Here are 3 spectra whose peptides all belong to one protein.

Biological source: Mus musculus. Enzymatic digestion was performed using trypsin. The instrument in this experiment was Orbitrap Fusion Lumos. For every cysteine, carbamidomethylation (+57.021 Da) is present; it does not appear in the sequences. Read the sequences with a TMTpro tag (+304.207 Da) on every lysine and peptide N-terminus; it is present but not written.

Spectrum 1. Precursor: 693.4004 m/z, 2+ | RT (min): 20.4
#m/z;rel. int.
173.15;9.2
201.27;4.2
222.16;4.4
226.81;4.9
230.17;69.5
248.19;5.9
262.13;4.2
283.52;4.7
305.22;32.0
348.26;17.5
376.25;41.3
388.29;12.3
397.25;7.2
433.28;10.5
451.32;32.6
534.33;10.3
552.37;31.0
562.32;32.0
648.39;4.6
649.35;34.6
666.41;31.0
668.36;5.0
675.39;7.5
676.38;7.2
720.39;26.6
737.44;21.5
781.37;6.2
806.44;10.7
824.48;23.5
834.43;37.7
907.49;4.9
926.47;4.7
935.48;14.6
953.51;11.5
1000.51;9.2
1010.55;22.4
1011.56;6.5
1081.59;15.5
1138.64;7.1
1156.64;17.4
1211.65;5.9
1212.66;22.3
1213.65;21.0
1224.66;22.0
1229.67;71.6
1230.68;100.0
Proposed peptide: AGESANTK [confident, 99%]
Annotation:
whole tag 305.22
a1 348.26
b1 376.25
b2 433.28
y1 451.32
a3 534.33
y2 552.37
b3 562.32
y3-18 648.39
b4 649.35
y3 666.41
b5 720.39
y4 737.44
y5 824.48
b6 834.43
a7 907.49
b7 935.48
y6 953.51
y7 1010.55

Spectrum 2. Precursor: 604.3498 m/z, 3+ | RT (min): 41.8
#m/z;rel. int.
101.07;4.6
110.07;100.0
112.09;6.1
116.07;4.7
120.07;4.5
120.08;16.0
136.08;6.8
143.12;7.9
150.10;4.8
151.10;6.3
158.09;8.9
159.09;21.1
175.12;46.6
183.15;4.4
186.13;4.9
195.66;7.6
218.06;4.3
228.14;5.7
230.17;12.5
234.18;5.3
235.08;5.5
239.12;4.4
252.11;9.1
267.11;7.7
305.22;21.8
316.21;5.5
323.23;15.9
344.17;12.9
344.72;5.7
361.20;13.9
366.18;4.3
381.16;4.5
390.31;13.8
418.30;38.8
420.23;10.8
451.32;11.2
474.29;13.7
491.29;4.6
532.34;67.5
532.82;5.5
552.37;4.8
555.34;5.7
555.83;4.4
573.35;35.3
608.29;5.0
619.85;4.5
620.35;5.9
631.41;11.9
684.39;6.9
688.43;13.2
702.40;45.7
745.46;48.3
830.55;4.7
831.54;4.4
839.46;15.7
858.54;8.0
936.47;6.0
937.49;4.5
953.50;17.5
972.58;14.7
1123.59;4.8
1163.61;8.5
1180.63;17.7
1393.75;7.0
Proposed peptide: INVGGLNHEVLWR [confident, 99%]
Annotation:
immonium H 110.07
immonium R-17 112.09
y1-17 158.09
immonium W 159.09
y1 175.12
internal LN 228.14
internal NH 252.11
internal HE 267.11
whole tag 305.22
y2-17 344.17
y2 361.20
internal HEV 366.18
a1 390.31
b1 418.30
y6^2 420.23
y3 474.29
b2 532.34
y4-18 555.34
y4 573.35
b9^2 619.85
b9^2 isotope 620.35
b3 631.41
y5-18 684.39
b4 688.43
y5 702.40
b5 745.46
y6 839.46
b6 858.54
y7-17 936.47
y7 953.50
b7 972.58
y9 1123.59
y10-17 1163.61
y10 1180.63
y12 1393.75

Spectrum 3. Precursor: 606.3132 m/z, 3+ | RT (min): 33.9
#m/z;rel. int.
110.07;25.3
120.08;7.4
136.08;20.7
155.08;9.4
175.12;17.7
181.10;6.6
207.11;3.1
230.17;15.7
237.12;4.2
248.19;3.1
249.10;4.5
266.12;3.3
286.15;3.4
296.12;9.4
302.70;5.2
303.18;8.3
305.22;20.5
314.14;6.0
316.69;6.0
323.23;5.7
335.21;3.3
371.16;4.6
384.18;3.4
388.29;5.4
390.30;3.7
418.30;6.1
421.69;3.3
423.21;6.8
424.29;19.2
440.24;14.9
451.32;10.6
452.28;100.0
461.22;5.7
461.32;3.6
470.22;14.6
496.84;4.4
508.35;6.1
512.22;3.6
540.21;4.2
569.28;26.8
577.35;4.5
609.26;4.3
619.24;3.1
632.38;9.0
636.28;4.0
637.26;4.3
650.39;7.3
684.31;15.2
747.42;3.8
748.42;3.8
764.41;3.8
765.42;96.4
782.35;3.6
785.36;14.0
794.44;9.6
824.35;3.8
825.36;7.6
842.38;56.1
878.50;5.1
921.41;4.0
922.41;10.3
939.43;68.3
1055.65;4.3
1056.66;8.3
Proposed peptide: FPTDLPGTDEHQR [confident, 99%]
Annotation:
immonium H 110.07
immonium F 120.08
internal PG 155.08
y1 175.12
internal HQ 266.12
y2-17 286.15
internal PTD-18 296.12
y2 303.18
whole tag 305.22
internal PTD 314.14
internal PGTD 371.16
y6-18^2 384.18
y7^2 421.69
y3-17 423.21
a1 424.29
y3 440.24
b1 452.28
y8-18^2 461.22
y8^2 470.22
y4 569.28
b3-18 632.38
internal PGTDEH 637.26
b3 650.39
y5 684.31
b4 765.42
y6 785.36
y7-17 825.36
y7 842.38
b5 878.50
y8-18 921.41
y8-17 922.41
y8 939.43

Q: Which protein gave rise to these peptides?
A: Potassium voltage-gated channel subfamily B member 2 (Kcnb2, A6H8H5).

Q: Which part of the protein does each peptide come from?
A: INVGGLNHEVLWR (39-51), AGESANTK (472-479), FPTDLPGTDEHQR (633-645).

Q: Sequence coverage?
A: Residues covered: 34; residues in the protein: 907; coverage: 4%.